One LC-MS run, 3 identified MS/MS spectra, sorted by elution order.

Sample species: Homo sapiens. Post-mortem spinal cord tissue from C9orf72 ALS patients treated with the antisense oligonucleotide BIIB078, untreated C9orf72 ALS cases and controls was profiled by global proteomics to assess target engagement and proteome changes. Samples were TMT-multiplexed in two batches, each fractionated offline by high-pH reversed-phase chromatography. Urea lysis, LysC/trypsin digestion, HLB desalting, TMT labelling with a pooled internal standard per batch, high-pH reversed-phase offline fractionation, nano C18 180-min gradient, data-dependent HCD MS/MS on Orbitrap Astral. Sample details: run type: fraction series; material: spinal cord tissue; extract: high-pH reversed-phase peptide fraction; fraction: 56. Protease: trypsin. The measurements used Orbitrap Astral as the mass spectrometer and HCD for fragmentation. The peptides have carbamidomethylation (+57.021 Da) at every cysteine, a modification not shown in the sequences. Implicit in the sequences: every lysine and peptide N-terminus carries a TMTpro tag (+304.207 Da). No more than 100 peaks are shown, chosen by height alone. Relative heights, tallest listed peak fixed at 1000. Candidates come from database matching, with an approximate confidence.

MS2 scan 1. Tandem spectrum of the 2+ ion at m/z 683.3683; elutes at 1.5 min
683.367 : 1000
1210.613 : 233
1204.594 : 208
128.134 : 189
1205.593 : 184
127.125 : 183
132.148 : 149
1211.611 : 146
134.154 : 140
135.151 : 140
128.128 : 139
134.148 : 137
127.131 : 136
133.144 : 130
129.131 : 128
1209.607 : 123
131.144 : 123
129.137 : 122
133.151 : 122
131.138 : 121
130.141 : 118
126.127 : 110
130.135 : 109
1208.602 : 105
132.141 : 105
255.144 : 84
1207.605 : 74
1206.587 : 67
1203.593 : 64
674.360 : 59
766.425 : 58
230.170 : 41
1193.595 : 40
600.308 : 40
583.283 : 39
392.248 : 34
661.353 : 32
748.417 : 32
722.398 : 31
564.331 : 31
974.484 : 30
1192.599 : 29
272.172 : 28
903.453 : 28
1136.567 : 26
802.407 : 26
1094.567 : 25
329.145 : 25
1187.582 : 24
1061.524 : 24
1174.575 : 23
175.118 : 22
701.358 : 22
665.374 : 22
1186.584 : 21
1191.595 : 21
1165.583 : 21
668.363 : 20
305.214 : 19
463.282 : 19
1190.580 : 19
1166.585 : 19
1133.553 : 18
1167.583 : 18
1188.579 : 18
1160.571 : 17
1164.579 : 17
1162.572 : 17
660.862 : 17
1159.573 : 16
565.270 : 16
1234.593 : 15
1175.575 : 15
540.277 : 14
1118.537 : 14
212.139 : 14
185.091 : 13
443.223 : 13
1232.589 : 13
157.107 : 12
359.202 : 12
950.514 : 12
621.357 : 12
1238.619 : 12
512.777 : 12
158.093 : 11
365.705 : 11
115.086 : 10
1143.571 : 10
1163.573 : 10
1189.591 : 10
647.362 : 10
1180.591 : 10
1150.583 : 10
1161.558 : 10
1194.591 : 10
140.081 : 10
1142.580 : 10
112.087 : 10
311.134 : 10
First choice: SATTTPSGSPR (confidence 0.99)
Matched intensity: 67%
Neutral mass: 1364.722 Da
Explained peaks: 175.118 (y1 +R), 272.172 (y2 +P), 359.202 (y3 +S), 600.308 (y6 +PSG), 701.358 (y7 +T), 802.407 (y8 +T), 903.453 (y9 +T), 974.484 (y10 +A), 392.248 (b1 +S), 463.282 (b2 +A), 564.331 (b3 +T), 665.374 (b4 +T), 766.425 (b5 +T), 950.514 (b7 +PS), 1094.567 (b9 +GS), 157.107 (y1-H2O), 158.093 (y1-NH3), 255.144 (y2-NH3), 583.283 (y6-NH3), 443.223 (y9-H2O++), 647.362 (b4-H2O), 748.417 (b5-H2O), 674.360 (precursor-H2O++), 683.367 (precursor++), 329.145 (internal PSGS), 112.087 (immonium R-NH3), 305.214 (intact tag), 126.127 (reporter), 127.125 (reporter), 127.131 (reporter), 128.128 (reporter), 128.134 (reporter), 129.131 (reporter), 129.137 (reporter), 130.135 (reporter), 130.141 (reporter), 131.138 (reporter), 131.144 (reporter), 132.141 (reporter), 132.148 (reporter), 133.144 (reporter), 133.151 (reporter), 134.148 (reporter), 134.154 (reporter), 135.151 (reporter)

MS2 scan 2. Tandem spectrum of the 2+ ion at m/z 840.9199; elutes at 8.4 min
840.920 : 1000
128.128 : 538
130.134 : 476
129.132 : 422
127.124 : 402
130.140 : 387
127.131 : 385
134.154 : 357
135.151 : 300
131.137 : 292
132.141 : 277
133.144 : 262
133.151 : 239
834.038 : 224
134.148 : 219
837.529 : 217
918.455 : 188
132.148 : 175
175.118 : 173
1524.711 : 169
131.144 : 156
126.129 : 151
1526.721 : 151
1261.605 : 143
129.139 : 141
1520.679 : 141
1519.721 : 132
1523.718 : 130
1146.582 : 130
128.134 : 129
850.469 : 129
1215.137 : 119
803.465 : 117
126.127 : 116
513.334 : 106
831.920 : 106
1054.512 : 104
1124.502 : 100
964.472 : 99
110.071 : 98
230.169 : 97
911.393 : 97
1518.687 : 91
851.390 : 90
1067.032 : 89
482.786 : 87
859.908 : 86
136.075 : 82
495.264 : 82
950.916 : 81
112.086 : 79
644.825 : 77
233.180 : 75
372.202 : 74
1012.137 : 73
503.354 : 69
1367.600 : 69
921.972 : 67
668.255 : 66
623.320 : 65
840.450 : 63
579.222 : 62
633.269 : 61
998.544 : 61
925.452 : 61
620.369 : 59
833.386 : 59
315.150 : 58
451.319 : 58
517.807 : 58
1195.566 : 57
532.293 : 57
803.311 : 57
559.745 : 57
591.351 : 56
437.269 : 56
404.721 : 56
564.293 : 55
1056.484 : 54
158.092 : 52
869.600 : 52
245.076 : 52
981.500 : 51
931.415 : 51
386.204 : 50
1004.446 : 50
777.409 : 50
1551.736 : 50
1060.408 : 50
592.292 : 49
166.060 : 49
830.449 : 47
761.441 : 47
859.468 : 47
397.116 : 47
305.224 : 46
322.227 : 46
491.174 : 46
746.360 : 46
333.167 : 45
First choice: DDGMQIWGAVER (confidence 0.90)
Matched intensity: 58%
Neutral mass: 1679.825 Da
Explained peaks: 175.118 (y1 +R), 830.449 (y7), 1146.582 (y10 +GMQ), 1261.605 (y11 +D), 592.292 (b3 +DDG), 851.390 (b5 +MQ), 964.472 (b6 +I), 158.092 (y1-NH3), 386.204 (y3-NH3), 833.386 (b5-H2O), 564.293 (a3), 831.920 (precursor-H2O++), 840.920 (precursor++), 112.086 (immonium R-NH3), 126.127 (reporter), 126.129 (reporter), 127.124 (reporter), 127.131 (reporter), 128.128 (reporter), 128.134 (reporter), 129.132 (reporter), 129.139 (reporter), 130.134 (reporter), 130.140 (reporter), 131.137 (reporter), 131.144 (reporter), 132.141 (reporter), 132.148 (reporter), 133.144 (reporter), 133.151 (reporter), 134.148 (reporter), 134.154 (reporter), 135.151 (reporter)

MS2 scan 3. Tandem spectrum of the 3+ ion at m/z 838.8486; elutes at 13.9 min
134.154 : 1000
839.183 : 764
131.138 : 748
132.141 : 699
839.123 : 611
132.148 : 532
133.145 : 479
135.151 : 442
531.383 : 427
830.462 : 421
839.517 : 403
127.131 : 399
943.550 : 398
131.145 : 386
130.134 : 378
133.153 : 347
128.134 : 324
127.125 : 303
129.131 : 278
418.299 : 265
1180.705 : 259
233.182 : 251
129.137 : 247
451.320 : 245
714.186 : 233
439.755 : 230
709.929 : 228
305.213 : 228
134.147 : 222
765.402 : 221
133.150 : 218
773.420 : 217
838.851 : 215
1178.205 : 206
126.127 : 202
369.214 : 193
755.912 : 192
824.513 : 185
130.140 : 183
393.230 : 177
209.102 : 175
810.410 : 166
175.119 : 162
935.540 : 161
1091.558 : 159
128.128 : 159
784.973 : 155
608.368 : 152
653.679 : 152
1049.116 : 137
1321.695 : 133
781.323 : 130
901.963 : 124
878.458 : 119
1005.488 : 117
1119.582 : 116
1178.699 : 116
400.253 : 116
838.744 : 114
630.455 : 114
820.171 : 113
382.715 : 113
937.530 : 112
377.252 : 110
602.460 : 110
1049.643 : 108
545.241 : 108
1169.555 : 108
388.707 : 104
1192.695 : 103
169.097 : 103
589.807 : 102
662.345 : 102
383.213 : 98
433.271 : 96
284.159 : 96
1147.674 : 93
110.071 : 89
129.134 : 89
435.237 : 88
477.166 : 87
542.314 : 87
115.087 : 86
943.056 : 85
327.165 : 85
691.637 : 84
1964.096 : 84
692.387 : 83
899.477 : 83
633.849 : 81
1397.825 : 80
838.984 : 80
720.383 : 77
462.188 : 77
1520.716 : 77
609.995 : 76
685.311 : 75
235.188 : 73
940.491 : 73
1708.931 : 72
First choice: LLVPPLCIRPSVVSDLK (confidence 0.90)
Matched intensity: 47%
Neutral mass: 2513.524 Da
Explained peaks: 451.320 (y1 +K), 433.271 (y5++), 943.056 (y14++), 1049.116 (y16++ +LV), 418.299 (b1 +L), 531.383 (b2 +L), 630.455 (b3 +V), 602.460 (a3), 838.851 (precursor+++), 305.213 (intact tag), 126.127 (reporter), 127.125 (reporter), 127.131 (reporter), 128.128 (reporter), 128.134 (reporter), 129.131 (reporter), 129.134 (reporter), 129.137 (reporter), 130.134 (reporter), 130.140 (reporter), 131.138 (reporter), 131.145 (reporter), 132.141 (reporter), 132.148 (reporter), 133.145 (reporter), 133.150 (reporter), 133.153 (reporter), 134.147 (reporter), 134.154 (reporter), 135.151 (reporter)